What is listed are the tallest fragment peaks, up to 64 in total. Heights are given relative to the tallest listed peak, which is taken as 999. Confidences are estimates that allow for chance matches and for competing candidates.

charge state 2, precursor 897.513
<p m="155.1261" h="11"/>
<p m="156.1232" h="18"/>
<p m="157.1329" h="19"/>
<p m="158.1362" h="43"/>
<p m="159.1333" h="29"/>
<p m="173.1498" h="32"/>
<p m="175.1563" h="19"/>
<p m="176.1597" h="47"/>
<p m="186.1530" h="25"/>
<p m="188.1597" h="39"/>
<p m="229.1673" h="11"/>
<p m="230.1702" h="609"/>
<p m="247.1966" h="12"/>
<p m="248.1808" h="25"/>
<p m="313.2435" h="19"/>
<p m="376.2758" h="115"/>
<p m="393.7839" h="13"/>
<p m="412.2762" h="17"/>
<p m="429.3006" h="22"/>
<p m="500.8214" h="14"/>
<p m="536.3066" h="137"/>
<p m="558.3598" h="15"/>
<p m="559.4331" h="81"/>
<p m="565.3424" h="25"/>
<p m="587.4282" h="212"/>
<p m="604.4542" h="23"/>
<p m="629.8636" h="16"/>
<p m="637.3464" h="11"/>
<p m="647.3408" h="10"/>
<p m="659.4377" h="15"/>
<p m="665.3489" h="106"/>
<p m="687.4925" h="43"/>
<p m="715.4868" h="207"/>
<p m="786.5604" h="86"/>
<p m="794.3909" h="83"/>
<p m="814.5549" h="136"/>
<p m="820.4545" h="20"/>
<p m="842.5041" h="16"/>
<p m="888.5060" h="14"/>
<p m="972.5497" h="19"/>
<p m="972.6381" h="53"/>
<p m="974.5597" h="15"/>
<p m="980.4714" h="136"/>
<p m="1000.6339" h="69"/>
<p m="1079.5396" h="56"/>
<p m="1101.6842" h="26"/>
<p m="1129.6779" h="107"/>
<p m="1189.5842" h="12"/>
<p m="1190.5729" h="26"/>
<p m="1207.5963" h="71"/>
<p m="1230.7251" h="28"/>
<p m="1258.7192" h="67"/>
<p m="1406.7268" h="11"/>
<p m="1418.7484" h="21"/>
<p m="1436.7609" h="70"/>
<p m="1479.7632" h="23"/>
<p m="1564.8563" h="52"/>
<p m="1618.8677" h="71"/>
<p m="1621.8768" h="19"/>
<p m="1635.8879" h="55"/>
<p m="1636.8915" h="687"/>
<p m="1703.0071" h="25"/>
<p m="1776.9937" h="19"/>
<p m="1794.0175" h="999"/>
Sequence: [+229.1629]-K[+229.1629]QVWEEC[+57.0215]K[+229.1629] (99%)
Modified residues: a TMT 6/10/11-plex tag on the N-terminus, a TMT 6/10/11-plex tag on K1, carbamidomethylation on C7 and a TMT 6/10/11-plex tag on K8
Chemical formula: C72[13C]12H135N16[15N]3O21S
Matched intensity: 69%
Residues whose order the peaks leave open: none
Peak assignments: 230.1702 [cleaved tag] | 376.2758 [y1] | 500.8214 [b4++] | 536.3066 [y2] | 559.4331 [a1] | 565.3424 [b5++] | 587.4282 [b1] | 629.8636 [b6++] | 647.3408 [y3-H2O] | 665.3489 [y3] | 687.4925 [a2] | 715.4868 [b2] | 786.5604 [a3] | 794.3909 [y4] | 814.5549 [b3] | 888.5060 [precursor-H2O++] | 972.6381 [a4] | 980.4714 [y5] | 1000.6339 [b4] | 1079.5396 [y6] | 1101.6842 [a5] | 1129.6779 [b5] | 1189.5842 [y7-H2O] | 1190.5729 [y7-NH3] | 1207.5963 [y7] | 1230.7251 [a6] | 1258.7192 [b6] | 1418.7484 [b7] | 1794.0175 [precursor]

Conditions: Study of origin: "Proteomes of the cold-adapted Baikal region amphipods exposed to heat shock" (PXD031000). Experimental condition: organism: Eulimnogammarus cyaneus; material: whole body; mixed conditions: heat shock (24.6 °C, 24 h), control 6 °C before and after exposition, pooled reference. The proteins had been digested by trypsin. MS instrument: Q Exactive. Peaks come from MaxQuant's processed lists, in which most multiply charged fragments are given as 1+.